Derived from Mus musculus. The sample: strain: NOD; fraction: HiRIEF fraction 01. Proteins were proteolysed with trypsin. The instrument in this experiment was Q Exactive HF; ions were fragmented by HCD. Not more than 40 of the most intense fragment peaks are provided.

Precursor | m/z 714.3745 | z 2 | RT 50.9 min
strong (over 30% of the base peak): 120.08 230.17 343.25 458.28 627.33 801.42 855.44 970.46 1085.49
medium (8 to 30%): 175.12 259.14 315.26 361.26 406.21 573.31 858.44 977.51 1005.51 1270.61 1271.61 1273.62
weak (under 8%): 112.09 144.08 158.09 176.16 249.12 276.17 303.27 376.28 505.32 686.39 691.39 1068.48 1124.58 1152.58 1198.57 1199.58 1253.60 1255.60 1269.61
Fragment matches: 175.12 [y1], 276.17 [y2], 627.33 [y5], 855.44 [y7], 970.46 [y8], 1085.49 [y9], 343.25 [b1], 458.28 [b2], 573.31 [b3], 686.39 [b4], 801.42 [b5], 858.44 [b6], 1005.51 [b7], 1152.58 [b8], 158.09 [y1-NH3], 259.14 [y2-NH3], 406.21 [y3-NH3], 315.26 [a1], 977.51 [a7], 1124.58 [a8], 249.12 [FT internal], 112.09 [imm. R-NH3], 120.08 [imm. F], 230.17 [cleaved tag]
Ranked matches: {"(+229.16)-LN(+0.98)DIDGFFTR": "secure"}
Chemical formula: C62[13C]4H99N14[15N]O20
Calculated mass: 1426.7295 Da
Error: +3.4 ppm
Cleavages seen: 9 of 9
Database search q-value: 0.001
Organism: Mus musculus